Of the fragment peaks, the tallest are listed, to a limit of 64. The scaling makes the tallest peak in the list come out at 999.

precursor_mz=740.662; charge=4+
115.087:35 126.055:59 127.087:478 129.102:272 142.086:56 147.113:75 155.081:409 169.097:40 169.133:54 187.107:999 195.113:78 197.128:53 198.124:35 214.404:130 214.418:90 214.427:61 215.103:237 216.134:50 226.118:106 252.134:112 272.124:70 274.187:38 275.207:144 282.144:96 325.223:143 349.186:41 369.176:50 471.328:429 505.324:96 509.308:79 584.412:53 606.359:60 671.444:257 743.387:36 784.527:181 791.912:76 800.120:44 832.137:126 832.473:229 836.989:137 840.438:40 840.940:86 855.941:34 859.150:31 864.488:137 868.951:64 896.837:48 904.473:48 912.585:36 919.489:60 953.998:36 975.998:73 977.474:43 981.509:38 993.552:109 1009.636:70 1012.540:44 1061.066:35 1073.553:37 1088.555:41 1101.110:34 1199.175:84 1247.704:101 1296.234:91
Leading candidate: DVGPPPPVSKPSEPRPSPEPQISIPVKK
Certainty: 99%
Modified residues: none; Share of listed intensity explained: 83%; Bonds covered: 16 of 27; Neutral mass: 2958.619 Da
Peaks accounted for: 147.113 (y1), 275.207 (y2), 471.328 (y4), 584.412 (y5), 671.444 (y6), 784.527 (y7), 912.585 (y8), 1009.636 (y9), 505.324 (y9^2), 836.989 (y15^2), 993.552 (y18^2), 1101.110 (y20^2), 1199.175 (y22^2), 1247.704 (y23^2), 832.137 (y23^3), 1296.234 (y24^2), 864.488 (y24^3), 896.837 (y25^3), 215.103 (b2), 272.124 (b3), 369.176 (b4), 975.998 (b19^2), 1088.555 (b21^2), 129.102 (y1-H2O), 187.107 (a2), 127.087 (internal-GP-CO), 155.081 (internal-GP), 169.133 (internal-PV-CO), 195.113 (internal-PP), 197.128 (internal-PV), 198.124 (internal-PQ-CO), 216.134 (internal-SK), 226.118 (internal-PQ), 252.134 (internal-GPP), 282.144 (internal-PSP), 325.223 (internal-PVK), 349.186 (internal-GPPP), 509.308 (internal-PPVSK), 606.359 (internal-PPPVSK), 832.473 (y23^3 isotope)

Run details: Experimental condition: material: SDS-PAGE gel band of immunoprecipitate; treatment: immunoprecipitation with monoclonal antibody; extract: antibody pull-down, in-gel digest. Proteolysis was carried out with trypsin. Frag. method: HCD.